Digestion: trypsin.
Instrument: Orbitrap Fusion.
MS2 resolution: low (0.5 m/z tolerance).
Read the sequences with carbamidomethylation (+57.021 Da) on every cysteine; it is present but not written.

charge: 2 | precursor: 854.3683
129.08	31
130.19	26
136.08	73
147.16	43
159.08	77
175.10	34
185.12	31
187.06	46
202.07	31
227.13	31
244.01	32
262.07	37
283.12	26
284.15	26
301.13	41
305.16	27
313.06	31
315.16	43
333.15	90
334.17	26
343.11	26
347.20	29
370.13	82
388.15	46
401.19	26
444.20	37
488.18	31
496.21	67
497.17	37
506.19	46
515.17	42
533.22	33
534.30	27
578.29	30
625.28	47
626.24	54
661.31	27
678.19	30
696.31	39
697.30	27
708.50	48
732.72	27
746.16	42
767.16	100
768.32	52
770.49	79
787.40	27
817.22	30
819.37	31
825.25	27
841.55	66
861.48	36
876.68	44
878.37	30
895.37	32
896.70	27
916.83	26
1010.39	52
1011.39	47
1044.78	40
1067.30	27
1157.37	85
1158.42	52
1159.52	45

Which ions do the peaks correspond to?
y1-H2O 129.08
Y immonium 136.08
y1 147.16
b2 187.06
b3-H2O 283.12
b3 301.13
y2-H2O 315.16
y2 333.15
b4-H2O 370.13
b4 388.15
y3 496.21
y4 625.28
y5 696.31
y7-NH3 878.37
y7 895.37
y8 1010.39
y9 1157.37
y9+i 1158.42

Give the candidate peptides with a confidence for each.
DANSYFDQAAEYWK, 99%

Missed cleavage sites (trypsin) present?
No, none.

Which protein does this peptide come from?
Photosystem I assembly protein Ycf3 (ycf3, Q10W18), residues 131 to 144.

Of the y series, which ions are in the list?
y1, y2, y3, y4, y5, y7, y8 and y9.